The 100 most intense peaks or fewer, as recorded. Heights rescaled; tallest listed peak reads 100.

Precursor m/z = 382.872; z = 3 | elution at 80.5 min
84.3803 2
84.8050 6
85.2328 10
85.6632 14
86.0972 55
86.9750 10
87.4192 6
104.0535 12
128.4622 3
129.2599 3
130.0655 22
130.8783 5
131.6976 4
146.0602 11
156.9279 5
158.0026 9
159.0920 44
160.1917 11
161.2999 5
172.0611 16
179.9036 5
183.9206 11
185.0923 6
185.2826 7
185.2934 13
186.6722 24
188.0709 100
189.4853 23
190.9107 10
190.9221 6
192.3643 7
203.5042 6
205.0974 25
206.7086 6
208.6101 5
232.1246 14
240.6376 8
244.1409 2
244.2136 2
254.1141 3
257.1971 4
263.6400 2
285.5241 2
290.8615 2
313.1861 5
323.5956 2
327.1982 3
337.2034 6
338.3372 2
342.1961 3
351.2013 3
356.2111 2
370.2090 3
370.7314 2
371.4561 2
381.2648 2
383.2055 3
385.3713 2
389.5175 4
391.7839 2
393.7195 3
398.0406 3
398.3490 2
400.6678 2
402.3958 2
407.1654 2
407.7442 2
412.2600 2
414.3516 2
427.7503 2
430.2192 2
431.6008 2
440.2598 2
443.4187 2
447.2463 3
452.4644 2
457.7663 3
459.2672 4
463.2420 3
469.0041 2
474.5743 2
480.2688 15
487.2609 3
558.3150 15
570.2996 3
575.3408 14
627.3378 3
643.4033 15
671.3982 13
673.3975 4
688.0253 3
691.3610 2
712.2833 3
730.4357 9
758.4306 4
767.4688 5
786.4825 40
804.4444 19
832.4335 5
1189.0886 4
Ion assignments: [(205.0974, "y1"), (244.1409, "b2"), (430.2192, "b3"), (558.3150, "b4"), (671.3982, "b5"), (327.1982, "b5-H2O^2"), (643.4033, "a5"), (86.0972, "imm. L/I"), (159.0920, "imm. W")]
Best hit: SRWKIPSSW
Estimated confidence: 95%
Other possibilities: none found
PTMs: none
Molecular formula: C54H79N15O13
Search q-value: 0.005
Source protein: Proteasome assembly chaperone 2 (PSMG2, Q969U7)
Taxon: Homo sapiens

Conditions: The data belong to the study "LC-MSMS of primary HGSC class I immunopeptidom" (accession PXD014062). Derived from Homo sapiens. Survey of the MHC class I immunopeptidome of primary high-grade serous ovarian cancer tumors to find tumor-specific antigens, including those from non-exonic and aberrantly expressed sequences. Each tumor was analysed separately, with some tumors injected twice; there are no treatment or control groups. Sample details: material: ovarian tumor tissue; clinical group: high-grade serous ovarian carcinoma; extract: MHC class I immunoprecipitated peptides (W6/32). These are peptides measured without any protease digest. Instrument: Q Exactive HF.